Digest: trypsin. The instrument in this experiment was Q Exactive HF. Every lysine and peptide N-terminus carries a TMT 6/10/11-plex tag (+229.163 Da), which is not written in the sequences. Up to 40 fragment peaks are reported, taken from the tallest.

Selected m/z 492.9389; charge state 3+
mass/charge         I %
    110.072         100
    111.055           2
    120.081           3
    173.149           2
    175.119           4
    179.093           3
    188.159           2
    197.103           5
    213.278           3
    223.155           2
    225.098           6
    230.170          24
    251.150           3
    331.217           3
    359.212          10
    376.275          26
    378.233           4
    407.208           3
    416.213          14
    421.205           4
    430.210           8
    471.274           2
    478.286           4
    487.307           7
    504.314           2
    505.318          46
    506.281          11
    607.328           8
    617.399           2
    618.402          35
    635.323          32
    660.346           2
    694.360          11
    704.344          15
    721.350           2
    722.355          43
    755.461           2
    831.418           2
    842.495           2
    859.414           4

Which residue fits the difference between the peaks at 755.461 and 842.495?
Delta = 87.034; match: serine (S) (residue mass 87.032).

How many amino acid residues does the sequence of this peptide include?
It contains 8 residues.

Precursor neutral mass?
The expression (m/z − 1.00728) × 3 evaluates to 1475.795 Da.

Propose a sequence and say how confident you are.
EFESHLEK
Probability: 0.99

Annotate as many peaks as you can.
immonium H 110.072 | immonium F 120.081 | internal SH-CO 197.103 | internal HL-CO 223.155 | internal SH 225.098 | cleaved tag 230.170 | internal HL 251.150 | a1 331.217 | b1 359.212 | y1 376.275 | y4 2+ 378.233 | b5-H2O 2+ 421.205 | b5 2+ 430.210 | a2 478.286 | y2-H2O 487.307 | y2 505.318 | b2 506.281 | a3 607.328 | y3 618.402 | b3 635.323 | a4 694.360 | b4-H2O 704.344 | b4 722.355 | y4 755.461 | a5 831.418 | y5 842.495 | b5 859.414